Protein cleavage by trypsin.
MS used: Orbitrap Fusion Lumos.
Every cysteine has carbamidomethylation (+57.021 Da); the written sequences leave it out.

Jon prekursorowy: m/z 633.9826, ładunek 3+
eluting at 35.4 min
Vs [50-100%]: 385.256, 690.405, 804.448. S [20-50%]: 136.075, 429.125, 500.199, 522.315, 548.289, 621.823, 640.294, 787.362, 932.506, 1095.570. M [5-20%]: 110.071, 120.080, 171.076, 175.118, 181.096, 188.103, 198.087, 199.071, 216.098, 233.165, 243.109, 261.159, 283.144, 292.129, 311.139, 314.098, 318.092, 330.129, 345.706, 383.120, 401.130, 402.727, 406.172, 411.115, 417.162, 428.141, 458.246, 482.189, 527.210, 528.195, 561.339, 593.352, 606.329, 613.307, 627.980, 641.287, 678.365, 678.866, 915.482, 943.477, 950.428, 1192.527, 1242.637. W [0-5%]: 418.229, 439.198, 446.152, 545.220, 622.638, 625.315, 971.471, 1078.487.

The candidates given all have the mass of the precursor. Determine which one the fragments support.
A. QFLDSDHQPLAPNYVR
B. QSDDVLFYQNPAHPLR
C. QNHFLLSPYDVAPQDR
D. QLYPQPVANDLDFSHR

QSDDVLFYQNPAHPLR, labeled B. b and y ions that find a matching peak: 1 for A, 17 for B, 2 for C and 1 for D.

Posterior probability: 99%
Ions assigned:
- y6, 690.405
- y3, 385.256
- y7, 804.448
- b4-NH3, 429.125
- immonium Y, 136.075
- y4, 522.315
- y8, 932.506
- y9, 1095.570
- b7-H2O, 787.362
- y10²⁺, 621.823
- b6-H2O, 640.294
- y9²⁺, 548.289
- immonium F, 120.080
- b5-NH3, 528.195
- y6²⁺, 345.706
- b5-H2O, 527.210
- internal YQ, 292.129
- y10, 1242.637
- y11²⁺ 13C, 678.866
- y11²⁺, 678.365
- b4-H2O, 428.141
- y1, 175.118
- internal FY-CO, 283.144
- b3-NH3, 314.098
- y8-NH3²⁺, 458.246
- y5, 593.352
- internal LF-CO, 233.165
- internal LF, 261.159
- y8-NH3, 915.482
- y7²⁺, 402.727
- immonium H, 110.071
- p-H2O³⁺, 627.980
- b8-H2O, 950.428
- internal QN, 243.109
- b2-H2O, 198.087
- internal SDD, 318.092
- internal FY, 311.139
- internal DDV, 330.129
- y10-NH3²⁺, 613.307
- b2, 216.098
- b10-H2O, 1192.527
- internal SDDV, 417.162
- internal YQN, 406.172
- a2, 188.103
- b2-NH3, 199.071
- internal FYQ, 439.198
- b9-H2O, 1078.487
- b4, 446.152
- b5, 545.220